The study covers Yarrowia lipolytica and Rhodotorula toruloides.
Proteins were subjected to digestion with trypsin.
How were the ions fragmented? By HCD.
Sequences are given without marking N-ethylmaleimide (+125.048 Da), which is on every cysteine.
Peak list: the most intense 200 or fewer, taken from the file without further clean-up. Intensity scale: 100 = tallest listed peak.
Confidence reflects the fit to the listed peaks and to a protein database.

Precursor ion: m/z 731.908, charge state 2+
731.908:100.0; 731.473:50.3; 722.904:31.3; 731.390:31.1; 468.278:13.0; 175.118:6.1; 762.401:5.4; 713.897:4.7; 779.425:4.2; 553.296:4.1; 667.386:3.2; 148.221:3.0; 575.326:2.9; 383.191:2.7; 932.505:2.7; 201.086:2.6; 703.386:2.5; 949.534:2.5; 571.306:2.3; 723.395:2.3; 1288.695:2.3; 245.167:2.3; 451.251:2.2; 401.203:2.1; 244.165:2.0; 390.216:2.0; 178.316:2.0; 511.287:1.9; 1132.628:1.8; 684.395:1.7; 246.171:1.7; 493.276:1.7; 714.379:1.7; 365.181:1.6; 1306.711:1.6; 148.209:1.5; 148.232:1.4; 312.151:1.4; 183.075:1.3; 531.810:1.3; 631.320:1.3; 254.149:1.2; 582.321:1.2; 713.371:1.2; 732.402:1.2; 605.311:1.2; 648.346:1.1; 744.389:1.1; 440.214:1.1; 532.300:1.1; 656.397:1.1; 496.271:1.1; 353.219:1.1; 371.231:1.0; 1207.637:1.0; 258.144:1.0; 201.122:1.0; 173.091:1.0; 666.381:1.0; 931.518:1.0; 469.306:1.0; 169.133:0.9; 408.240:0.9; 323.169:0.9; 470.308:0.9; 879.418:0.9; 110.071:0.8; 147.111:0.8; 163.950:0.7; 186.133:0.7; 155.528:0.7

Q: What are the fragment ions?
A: 175.118 y1 +R, 468.278 y3 +HR, 779.425 y6 +PVD, 390.216 y6^2, 949.534 y8 +GI, 531.810 y9^2 +I, 575.326 y10^2 +S, 667.386 y12^2 +AL, 201.086 b2 +EA, 401.203 b4 +LS, 571.306 b6 +IG, 684.395 b7 +I, 1288.695 b12, 451.251 y3-NH3, 762.401 y6-NH3, 931.518 y8-H2O, 932.505 y8-NH3, 1132.628 y10-NH3, 183.075 b2-H2O, 383.191 b4-H2O, 496.271 b5-H2O, 553.296 b6-H2O, 666.381 b7-H2O, 173.091 a2, 656.397 a7, 722.904 p-H2O^2, 723.395 p-NH3^2, 731.908 p^2, 201.122 LS internal, 258.144 SIG internal, 605.311 PVDHR internal, 110.071 imm. H

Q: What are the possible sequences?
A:
1) EALSIGIPVDHRR [high]

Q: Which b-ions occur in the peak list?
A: b2, b4, b6, b7 and b12.